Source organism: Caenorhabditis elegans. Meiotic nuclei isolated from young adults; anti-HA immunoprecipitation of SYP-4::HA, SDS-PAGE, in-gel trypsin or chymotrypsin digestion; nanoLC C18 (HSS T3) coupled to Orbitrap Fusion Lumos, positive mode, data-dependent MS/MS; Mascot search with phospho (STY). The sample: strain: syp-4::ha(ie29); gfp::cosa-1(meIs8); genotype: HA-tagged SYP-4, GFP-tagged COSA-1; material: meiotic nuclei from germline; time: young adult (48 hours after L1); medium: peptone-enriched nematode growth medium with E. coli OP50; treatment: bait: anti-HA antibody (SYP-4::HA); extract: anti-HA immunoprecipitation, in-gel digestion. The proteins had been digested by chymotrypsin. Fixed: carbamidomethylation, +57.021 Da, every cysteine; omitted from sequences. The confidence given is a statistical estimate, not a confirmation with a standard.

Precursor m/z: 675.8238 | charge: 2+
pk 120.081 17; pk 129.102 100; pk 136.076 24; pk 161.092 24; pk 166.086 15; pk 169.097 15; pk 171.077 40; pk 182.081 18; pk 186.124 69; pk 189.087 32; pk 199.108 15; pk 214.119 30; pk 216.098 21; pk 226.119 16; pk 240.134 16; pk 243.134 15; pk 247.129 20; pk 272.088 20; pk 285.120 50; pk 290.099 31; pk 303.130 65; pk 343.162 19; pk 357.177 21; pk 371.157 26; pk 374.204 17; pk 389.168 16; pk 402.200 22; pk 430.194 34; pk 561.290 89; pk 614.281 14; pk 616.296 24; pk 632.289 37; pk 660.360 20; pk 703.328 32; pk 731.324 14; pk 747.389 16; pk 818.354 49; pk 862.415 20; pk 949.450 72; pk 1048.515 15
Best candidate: STNVSDSVKDADL
ID confidence: 0.99
Molecular formula: C54H91N15O25; Mass error: +1.5 ppm; Matched intensity: 60%; Source protein: Probable 3-hydroxyacyl-CoA dehydrogenase B0272.3 (B0272.3, P41938); Organism: Caenorhabditis elegans; Observed mass: 1349.633 Da; Order taken from the database: S1-T2, K9-A11, D12-L13
Assigned peaks:
247.129 y2 +DL
561.290 y5 +KDA
660.360 y6 +V
747.389 y7 +S
862.415 y8 +D
949.450 y9 +S
1048.515 y10 +V
189.087 b2 +ST
303.130 b3 +N
402.200 b4 +V
171.077 b2-H2O
285.120 b3-H2O
161.092 a2
374.204 a4
186.124 NV-CO internal
214.119 NV internal
216.098 TN internal
272.088 SDS-H2O internal
290.099 SDS internal
389.168 VSDS internal
430.194 KDAD internal